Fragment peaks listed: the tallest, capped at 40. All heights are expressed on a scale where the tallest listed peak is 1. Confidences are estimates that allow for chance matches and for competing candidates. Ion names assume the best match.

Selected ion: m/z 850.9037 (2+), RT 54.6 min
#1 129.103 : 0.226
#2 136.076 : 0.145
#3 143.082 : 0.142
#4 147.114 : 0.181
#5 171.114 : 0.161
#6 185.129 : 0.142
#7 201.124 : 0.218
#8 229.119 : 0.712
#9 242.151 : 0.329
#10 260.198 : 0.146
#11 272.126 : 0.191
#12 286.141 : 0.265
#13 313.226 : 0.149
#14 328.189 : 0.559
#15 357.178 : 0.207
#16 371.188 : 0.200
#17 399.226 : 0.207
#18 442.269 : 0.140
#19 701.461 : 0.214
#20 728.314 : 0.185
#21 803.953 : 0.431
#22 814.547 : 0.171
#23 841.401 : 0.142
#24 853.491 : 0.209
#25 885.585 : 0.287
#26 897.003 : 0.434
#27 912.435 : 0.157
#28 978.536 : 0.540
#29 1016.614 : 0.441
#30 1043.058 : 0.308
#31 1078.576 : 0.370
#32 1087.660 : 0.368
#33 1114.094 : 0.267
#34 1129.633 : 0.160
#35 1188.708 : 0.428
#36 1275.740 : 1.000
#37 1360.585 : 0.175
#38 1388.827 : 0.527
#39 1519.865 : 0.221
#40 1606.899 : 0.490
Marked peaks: y1 +K at 147.114, y12 at 1360.585, b2 +IA at 185.129, b3 +G at 242.151, y1-H2O at 129.103
Best candidate: IAGVADVM(+15.99)ALGM(+15.99)DMFK 0.40; IAGVADVM(+15.99)ALGMDM(+15.99)FK 0.40; IAGVADVMALGM(+15.99)DM(+15.99)FK 0.05
Too few site-determining ions to place the modification firmly.
Protein match: inorganic diphosphatase (ppaC, Q72BJ9)
Residues: 169-184
Protein's organism: Nitratidesulfovibrio vulgaris

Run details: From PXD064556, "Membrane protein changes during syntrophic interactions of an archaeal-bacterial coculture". Species in the dataset: Nitratidesulfovibrio vulgaris str. Hildenborough and Methanococcus maripaludis S2. Experimental condition: material: whole cells; medium: CCMA medium, anaerobic, 37 °C; time: stationary phase. Digest: trypsin. Setup: Orbitrap Exploris 480, HCD.